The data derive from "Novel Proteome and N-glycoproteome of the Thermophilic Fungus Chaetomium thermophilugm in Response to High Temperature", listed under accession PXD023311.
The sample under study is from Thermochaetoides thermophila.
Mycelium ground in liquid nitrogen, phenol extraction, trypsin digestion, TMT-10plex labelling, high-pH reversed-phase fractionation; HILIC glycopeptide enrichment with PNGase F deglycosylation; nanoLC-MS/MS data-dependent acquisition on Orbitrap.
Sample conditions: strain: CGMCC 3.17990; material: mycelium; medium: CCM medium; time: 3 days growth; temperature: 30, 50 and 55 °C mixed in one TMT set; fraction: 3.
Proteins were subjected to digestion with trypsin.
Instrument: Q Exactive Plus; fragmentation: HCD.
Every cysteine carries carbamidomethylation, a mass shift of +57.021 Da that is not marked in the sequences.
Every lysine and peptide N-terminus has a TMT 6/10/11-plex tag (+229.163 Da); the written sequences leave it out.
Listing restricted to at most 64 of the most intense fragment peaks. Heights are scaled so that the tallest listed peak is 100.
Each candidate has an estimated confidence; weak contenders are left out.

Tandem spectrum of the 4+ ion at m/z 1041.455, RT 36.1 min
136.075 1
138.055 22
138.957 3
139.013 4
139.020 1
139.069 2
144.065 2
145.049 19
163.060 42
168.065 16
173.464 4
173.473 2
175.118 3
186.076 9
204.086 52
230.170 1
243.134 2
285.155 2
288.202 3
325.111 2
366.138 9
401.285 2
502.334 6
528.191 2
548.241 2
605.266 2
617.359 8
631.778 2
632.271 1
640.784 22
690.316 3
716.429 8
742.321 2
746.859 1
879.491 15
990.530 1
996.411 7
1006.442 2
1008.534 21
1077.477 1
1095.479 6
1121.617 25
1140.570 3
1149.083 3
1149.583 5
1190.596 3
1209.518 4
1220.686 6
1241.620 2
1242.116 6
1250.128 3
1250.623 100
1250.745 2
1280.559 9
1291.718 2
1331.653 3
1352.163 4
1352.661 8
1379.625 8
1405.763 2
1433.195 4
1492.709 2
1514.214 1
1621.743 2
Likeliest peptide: N[Glycan:HexNAc2Hex9]CSSDVNAVIEYVDTILR with an M+1 precursor
ID confidence: 90%
Formula: C165[13C]4H278N27[15N]O89S
Monoisotopic mass: 4160.7914 Da
Bond coverage: 12 of 17
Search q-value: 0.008
Protein match: Serine-type peptidase-like protein (CTHT_0045610, G0S9E9)
Location: 232-249
Annotation:
  136.075 Y immonium
  138.055 ox HexNAc fragment
  144.065 ox HexNAc fragment
  168.065 ox HexNAc-2H2O
  175.118 y1
  186.076 ox HexNAc-H2O
  204.086 ox HexNAc
  230.170 intact tag
  243.134 internal IE
  285.155 internal VNA
  288.202 y2
  366.138 ox HexHexNAc
  401.285 y3
  502.334 y4
  528.191 ox Hex2HexNAc
  617.359 y5
  716.429 y6
  879.491 y7
  990.530 y8-H2O
  1006.442 b7
  1008.534 y8
  1077.477 b8
  1121.617 y9
  1149.083 Y0(2+)
  1149.583 Y0(2+) isotope
  1220.686 y10
  1250.623 Y1(2+)
  1291.718 y11
  1352.163 Y2(2+)
  1352.661 Y2(2+) isotope
  1405.763 y12
  1433.195 Y3(2+)
  1514.214 Y4(2+)